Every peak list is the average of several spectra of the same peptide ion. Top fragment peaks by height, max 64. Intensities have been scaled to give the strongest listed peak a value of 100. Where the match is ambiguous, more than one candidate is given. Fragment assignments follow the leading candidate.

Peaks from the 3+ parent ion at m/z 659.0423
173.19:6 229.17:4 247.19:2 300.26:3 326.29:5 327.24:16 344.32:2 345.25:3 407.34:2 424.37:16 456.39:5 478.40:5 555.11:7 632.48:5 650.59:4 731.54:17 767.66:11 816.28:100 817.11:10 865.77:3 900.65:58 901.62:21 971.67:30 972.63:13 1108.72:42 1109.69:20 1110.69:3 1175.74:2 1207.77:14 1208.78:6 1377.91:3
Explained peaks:
m/z 456.39: y4
m/z 900.65: y8
m/z 971.67: y9
m/z 1108.72: y10
m/z 555.11: y10²⁺
m/z 1207.77: y11
m/z 1377.91: y13
m/z 767.66: y15²⁺
m/z 816.28: y16²⁺
m/z 345.25: b4
m/z 173.19: b4²⁺
m/z 326.29: y3-NH3
m/z 327.24: b4-H2O
m/z 424.37: b5-H2O
m/z 901.62: y8+i
m/z 972.63: y9+i
m/z 1109.69: y10+i
m/z 1208.78: y11+i
Potential peptides:
  SGTVPGVGLVHAPFSLLPAR [99%]
Mods: none
Elemental formula: C91H147N25O24
Calculated mass: 1974.1051 Da
Bond coverage: 8 of 19

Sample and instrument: Biological source: Zea mays. The experiment used HCD for fragmentation. Low-resolution MS/MS; allow 0.5 m/z on fragment masses.